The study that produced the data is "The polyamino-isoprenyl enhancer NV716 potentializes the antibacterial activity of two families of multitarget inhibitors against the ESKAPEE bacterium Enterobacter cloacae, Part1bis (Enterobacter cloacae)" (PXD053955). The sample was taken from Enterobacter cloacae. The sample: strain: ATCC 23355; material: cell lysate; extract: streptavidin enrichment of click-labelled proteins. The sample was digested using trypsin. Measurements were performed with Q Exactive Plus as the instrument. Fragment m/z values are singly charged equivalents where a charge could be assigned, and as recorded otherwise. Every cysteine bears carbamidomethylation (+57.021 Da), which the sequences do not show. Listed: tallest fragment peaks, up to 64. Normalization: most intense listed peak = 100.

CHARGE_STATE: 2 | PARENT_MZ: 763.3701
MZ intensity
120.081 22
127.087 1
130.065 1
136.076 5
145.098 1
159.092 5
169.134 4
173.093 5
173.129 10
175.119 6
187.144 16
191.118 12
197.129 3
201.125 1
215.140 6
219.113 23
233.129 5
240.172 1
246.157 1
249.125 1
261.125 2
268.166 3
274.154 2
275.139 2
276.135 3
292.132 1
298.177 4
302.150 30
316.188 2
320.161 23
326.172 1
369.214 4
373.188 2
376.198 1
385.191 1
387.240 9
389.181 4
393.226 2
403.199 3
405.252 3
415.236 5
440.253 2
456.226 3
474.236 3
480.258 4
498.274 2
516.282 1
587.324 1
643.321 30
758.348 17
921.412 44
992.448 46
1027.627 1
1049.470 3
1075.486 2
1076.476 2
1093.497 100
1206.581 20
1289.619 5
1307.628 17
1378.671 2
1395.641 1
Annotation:
- 175.119: y1
- 246.157: y2
- 393.226: y3
- 480.258: y4
- 643.321: y5
- 758.348: y6
- 921.412: y7
- 992.448: y8
- 1093.497: y9
- 1206.581: y10
- 1307.628: y11
- 1378.671: y12
- 219.113: b2
- 320.161: b3
- 376.198: y3-NH3
- 1075.486: y9-H2O
- 1076.476: y9-NH3
- 1289.619: y11-H2O
- 302.150: b3-H2O
- 415.236: b4-H2O
- 516.282: b5-H2O
- 587.324: b6-H2O
- 191.118: a2
- 145.098: int(AT-CO)
- 173.093: int(AT)
- 187.144: int(TI-CO)
- 197.129: int(TI-H2O)
- 215.140: int(TI)
- 298.177: int(TIT-H2O)
- 316.188: int(TIT)
- 120.081: imm. F
- 136.076: imm. Y
Suggested sequence: FATITAYDYSFAR
Chance of being right: 0.99
PTMs: none | Precursor mass error: +0.5 ppm | Cleavages seen: 12 of 12 | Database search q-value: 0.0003 | Protein match: 3-methyl-2-oxobutanoate hydroxymethyltransferase (panB, A0A7H8U9X9) | Protein positions: 19-31 | Species: Enterobacter cloacae | Measured neutral mass: 1524.726 Da | Residues whose order the peaks leave open: none